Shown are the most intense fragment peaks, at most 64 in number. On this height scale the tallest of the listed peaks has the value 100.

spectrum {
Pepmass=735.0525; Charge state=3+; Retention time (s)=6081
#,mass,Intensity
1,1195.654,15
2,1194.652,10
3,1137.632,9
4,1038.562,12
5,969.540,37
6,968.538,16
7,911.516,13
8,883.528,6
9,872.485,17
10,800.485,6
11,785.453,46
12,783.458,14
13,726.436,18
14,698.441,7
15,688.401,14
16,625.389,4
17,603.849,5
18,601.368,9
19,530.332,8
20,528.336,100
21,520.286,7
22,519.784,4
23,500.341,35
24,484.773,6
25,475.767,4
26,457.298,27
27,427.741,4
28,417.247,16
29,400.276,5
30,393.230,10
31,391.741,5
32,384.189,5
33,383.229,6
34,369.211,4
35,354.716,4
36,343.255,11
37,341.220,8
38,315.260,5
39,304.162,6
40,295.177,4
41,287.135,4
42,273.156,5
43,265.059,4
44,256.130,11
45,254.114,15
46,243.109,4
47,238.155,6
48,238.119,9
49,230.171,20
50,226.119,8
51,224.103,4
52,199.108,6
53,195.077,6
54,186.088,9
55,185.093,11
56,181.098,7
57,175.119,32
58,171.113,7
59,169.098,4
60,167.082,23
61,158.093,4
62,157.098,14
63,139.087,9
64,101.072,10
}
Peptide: [TMT6plex]-LGGAPTGQGVS[Phospho]PSPSAILER (0.99)
Modifications: a TMT 6/10/11-plex tag on the N-terminus and phosphorylation on S11
Molecular formula: C89[13C]4H157N25[15N]O33P
Calculated monoisotopic mass: 2202.1249 Da
Share of listed intensity explained: 87%
Bond coverage: 18 of 19
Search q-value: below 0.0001
From protein: SRC kinase signaling inhibitor 1 (Srcin1, Q9QWI6)
Residues whose order the peaks leave open: V10-S11
Interpreted peaks: 175.119 y1+ +R; 304.162 y2+ +E; 417.247 y3+ +L; 530.332 y4+ +I; 601.368 y5+ +A; 688.401 y6+ +S; 785.453 y7+ +P; 393.230 y7++; 872.485 y8+ +S; 969.540 y9+ +P; 343.255 b1+ +[TMT6plex]-L; 400.276 b2+ +G; 457.298 b3+ +G; 528.336 b4+ +A; 625.389 b5+ +P; 726.436 b6+ +T; 783.458 b7+ +G; 911.516 b8+ +Q; 968.538 b9+ +G; 158.093 y1-NH3+; 287.135 y2-NH3+; 427.741 y8-H2O++; 1038.562 y10-H3PO4+; 519.784 y10-H3PO4++; 1137.632 y11-H3PO4+; 1194.652 y12-H3PO4+; 315.260 a1+; 500.341 a4+; 698.441 a6+; 883.528 a8+; 157.098 GV internal; 167.082 PS-H2O internal; 169.098 AP internal; 171.113 PT-CO internal; 181.098 PT-H2O internal; 185.093 PS internal; 186.088 GQ internal; 199.108 PT internal; 226.119 GAP internal; 238.119 PTG-H2O internal; 243.109 GQG internal; 256.130 PTG internal; 265.059 S[Phospho]P internal; 369.211 PSAI internal; 384.189 PTGQ internal; 101.072 immonium Q; 230.171 intact tag; 1195.654 y12-H3PO4+ isotope

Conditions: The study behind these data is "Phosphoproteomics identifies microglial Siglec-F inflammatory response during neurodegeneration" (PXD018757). The sample was sourced from Mus musculus. Digestion of the proteins employed trypsin. Fragmentation technique: HCD.